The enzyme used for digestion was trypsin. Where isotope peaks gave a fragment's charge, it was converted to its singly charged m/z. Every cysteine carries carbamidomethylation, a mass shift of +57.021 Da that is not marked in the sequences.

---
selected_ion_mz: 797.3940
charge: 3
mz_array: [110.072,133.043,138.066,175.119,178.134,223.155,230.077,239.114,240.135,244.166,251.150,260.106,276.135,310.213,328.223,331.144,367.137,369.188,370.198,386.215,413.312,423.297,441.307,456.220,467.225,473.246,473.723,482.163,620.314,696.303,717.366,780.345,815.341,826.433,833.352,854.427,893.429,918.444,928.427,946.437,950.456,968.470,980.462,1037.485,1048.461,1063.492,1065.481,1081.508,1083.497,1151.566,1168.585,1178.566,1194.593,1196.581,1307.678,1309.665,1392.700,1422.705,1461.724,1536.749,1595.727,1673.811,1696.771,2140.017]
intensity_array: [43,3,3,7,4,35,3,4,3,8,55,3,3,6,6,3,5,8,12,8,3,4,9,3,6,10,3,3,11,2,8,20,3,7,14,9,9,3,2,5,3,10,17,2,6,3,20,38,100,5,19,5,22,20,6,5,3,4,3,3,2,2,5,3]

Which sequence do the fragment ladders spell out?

A neutral mass of 2389.160 Da follows from the precursor at m/z 797.3940 with charge 3+.

The y-ion series, read from the C-terminus, with a start of 19.018 (water plus a proton):
y1 175.119: +156.101 = R
y3 386.215: +211.096 = maybe N + P; order not shown
y4 473.246: +87.031 = S
y5 620.314: +147.068 = F
y6 780.345: +160.031 = C(+57.02)
y7 893.429: +113.084 = L/I
y8 980.462: +87.033 = S
y9 1081.508: +101.046 = T
y10 1194.593: +113.085 = L/I
y11 1307.678: +113.085 = L/I
y12 1422.705: +115.027 = D
y13 1536.749: +114.044 = N
y14 1673.811: +137.062 = H
y ion 2140.017: +466.206 = a gap, not read here
MH+ minus the last y ion: 250.15 = maybe H + L/I; order not shown

Start at 1.007 (a proton) and follow the b series from the N-terminus:
b2 251.150: +250.143 = maybe H + L/I; order not shown
b ion 717.366: +466.216 = a gap, not read here
b ion 854.427: +137.061 = H
b ion 968.470: +114.043 = N
b ion 1083.497: +115.027 = D
b ion 1196.581: +113.084 = L/I
b ion 1309.665: +113.084 = L/I

Reading, N- to C-terminus: <gap 250.143><gap 466.216>HNDLLTSLCFS<gap 211.096>R (unresolved stretches are given as masses). Each L may be isoleucine.

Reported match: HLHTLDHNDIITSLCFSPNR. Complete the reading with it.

250.143 Da is HL, whose residues add up to 250.143.
466.216 Da is HTLD, whose residues add up to 466.218.
211.096 Da is PN, whose residues add up to 211.096.
Whole peptide: calculated 2389.160 Da, measured 2389.160.

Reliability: very high
Ions assigned: {"y1": 175.119, "y3": 386.215, "y4": 473.246, "y5": 620.314, "y6": 780.345, "y7": 893.429, "y8": 980.462, "y9": 1081.508, "y10": 1194.593, "y11": 1307.678, "y12": 1422.705, "y13": 1536.749, "y14": 1673.811, "y18": 2140.017, "b2": 251.150, "b6": 717.366, "b7": 854.427, "b8": 968.470, "b9": 1083.497, "b10": 1196.581, "b11": 1309.665, "y3-NH3": 369.188, "y4-NH3": 456.220, "y9-H2O": 1063.492, "b3-H2O": 370.198, "b8-H2O": 950.456, "b9-H2O": 1065.481, "b10-H2O": 1178.566, "b12-H2O": 1392.700, "a2": 223.155, "a7": 826.433, "a10": 1168.585, "int(ND)": 230.077, "int(HT)": 239.114, "int(IIT-H2O)": 310.213, "int(IIT)": 328.223, "int(DHN)": 367.137, "int(HTLD)": 467.225, "int(DHND)": 482.163, "H immonium": 110.072, "C(cam) immonium": 133.043}